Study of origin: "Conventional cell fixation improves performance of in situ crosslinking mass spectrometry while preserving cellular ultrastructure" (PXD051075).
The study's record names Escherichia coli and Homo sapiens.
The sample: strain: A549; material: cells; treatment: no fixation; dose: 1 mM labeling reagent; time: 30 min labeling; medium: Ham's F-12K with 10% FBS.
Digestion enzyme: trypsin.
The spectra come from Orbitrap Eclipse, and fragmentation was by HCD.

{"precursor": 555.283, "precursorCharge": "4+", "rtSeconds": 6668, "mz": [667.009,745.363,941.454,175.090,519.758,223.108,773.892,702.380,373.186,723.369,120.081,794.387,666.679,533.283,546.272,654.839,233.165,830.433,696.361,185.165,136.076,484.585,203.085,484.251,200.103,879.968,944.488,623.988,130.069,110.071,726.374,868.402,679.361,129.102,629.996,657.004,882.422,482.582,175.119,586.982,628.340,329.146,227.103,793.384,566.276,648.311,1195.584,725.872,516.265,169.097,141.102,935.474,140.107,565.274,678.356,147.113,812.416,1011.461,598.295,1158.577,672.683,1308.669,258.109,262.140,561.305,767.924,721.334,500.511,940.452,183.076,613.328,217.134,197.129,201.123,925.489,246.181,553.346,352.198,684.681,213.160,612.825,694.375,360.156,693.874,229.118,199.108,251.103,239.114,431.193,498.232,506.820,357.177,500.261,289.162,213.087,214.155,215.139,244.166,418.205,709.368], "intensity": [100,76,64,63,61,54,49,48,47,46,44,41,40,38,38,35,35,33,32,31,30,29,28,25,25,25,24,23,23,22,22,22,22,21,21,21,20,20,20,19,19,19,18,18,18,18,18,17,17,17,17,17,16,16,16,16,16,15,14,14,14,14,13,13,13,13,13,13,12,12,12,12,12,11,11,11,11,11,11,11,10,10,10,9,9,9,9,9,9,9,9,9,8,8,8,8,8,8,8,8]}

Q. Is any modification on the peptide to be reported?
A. Yes. Reportable: propionylation on K10.

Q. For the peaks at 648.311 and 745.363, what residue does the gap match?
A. Between the peaks lies a gap of 97.052, matching proline (P), for which the residue mass is 97.053.

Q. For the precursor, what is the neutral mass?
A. It comes to 2217.103 Da, via (m/z − 1.00728) × 4.

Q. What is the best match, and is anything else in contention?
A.
1) MAQEVLTHLK[+56.0262]EHPDAWTR - fairly confident

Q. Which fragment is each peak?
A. 110.071 [imm H], 175.090 [a2], 175.119 [y1], 203.085 [b2], 329.146 [internal-AQE], 352.198 [internal-LTH], 357.177 [internal-QEV], 373.186 [y6++], 482.582 [y11+++], 516.265 [y12+++], 533.283 [y4], 586.982 [y14+++], 598.295 [y9++], 629.996 [y15+++], 648.311 [y5], 654.839 [y10++], 672.683 [y16+++], 696.361 [y17+++], 723.369 [y11++], 745.363 [y6], 773.892 [y12++], 830.433 [y13++], 879.968 [y14++], 882.422 [y7], 944.488 [y15++], 1011.461 [y8], 1195.584 [y9], 1308.669 [y10]